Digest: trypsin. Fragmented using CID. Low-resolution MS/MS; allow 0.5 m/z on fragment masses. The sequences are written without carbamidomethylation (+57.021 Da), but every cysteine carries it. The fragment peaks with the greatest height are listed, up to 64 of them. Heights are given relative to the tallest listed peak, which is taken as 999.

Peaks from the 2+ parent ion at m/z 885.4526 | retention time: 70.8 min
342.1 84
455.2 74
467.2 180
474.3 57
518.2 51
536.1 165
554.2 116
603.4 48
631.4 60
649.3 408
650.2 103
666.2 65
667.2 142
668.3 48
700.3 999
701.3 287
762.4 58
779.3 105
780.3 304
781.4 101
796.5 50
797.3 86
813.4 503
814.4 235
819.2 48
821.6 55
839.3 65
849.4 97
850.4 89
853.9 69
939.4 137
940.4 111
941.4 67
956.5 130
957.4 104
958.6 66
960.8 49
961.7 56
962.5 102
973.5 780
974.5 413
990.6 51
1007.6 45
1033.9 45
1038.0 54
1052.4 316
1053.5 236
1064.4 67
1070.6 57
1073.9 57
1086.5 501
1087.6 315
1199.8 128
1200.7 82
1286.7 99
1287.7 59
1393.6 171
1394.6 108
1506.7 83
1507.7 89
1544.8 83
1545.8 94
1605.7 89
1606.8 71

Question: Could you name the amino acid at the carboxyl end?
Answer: Lysine, written K.

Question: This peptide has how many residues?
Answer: Number of residues: 15.

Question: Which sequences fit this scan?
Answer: QPEESLLCLPEDIVK, probability 0.99

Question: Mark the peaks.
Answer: 474.3 y4; 603.4 y5 +E; 700.3 y6 +P; 813.4 y7 +L; 973.5 y8 +C; 1086.5 y9 +L; 1199.8 y10 +L; 1286.7 y11 +S; 1544.8 y13 +EE; 821.6 y14++ +P; 797.3 b7; 957.4 b8 +C; 1070.6 b9 +L; 796.5 y7-NH3; 956.5 y8-NH3; 467.2 b4-NH3; 554.2 b5-NH3; 666.2 b6-H2O; 667.2 b6-NH3; 779.3 b7-H2O; 780.3 b7-NH3; 939.4 b8-H2O; 1393.6 b12-H2O; 1506.7 b13-H2O; 1507.7 b13-NH3; 1605.7 b14-H2O; 668.3 b6-NH3 M+1; 701.3 y6 M+1; 781.4 b7-NH3 M+1; 814.4 y7 M+1; 958.6 b8 M+1; 974.5 y8 M+1; 1087.6 y9 M+1; 1200.7 y10 M+1; 1287.7 y11 M+1; 1545.8 y13 M+1